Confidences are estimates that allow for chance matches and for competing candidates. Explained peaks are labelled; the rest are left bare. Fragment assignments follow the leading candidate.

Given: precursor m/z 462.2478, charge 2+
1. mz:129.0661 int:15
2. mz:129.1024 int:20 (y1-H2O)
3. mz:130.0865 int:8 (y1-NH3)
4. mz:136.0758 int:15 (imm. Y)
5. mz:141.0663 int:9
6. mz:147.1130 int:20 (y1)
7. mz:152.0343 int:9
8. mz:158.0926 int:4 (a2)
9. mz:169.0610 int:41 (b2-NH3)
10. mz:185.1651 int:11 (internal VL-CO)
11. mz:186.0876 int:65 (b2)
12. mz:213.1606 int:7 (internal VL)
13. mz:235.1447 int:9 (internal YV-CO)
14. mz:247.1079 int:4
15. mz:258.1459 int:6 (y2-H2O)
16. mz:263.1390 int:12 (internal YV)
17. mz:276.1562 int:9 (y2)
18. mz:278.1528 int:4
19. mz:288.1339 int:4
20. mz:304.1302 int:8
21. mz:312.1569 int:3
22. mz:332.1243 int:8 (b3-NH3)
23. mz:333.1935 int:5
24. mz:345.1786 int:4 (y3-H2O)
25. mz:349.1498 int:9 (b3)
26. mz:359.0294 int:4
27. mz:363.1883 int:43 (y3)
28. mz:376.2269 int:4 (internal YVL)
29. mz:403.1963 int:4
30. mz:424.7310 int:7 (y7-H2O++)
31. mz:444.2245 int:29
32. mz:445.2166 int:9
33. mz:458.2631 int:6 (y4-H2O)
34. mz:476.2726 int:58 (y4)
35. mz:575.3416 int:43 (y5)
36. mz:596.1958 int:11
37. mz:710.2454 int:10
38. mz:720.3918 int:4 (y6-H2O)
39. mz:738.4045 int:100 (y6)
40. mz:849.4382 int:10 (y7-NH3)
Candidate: GQYVLSEK
Estimated confidence: 99%
Modified residues: none
Calculated monoisotopic mass: 922.4760 Da
Explained intensity: 80%
Cleavages seen: 6 of 7
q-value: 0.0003
Residues whose order the peaks leave open: G1-Q2

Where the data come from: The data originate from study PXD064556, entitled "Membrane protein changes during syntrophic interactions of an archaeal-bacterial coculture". Species listed for the study: Nitratidesulfovibrio vulgaris str. Hildenborough and Methanococcus maripaludis S2. Sample conditions: treatment: monoculture; material: whole cells; medium: CCMA medium, anaerobic, 37 °C; time: stationary phase. Digestion was done with trypsin. Spectra were acquired by HCD fragmentation; the instrument was Orbitrap Exploris 480.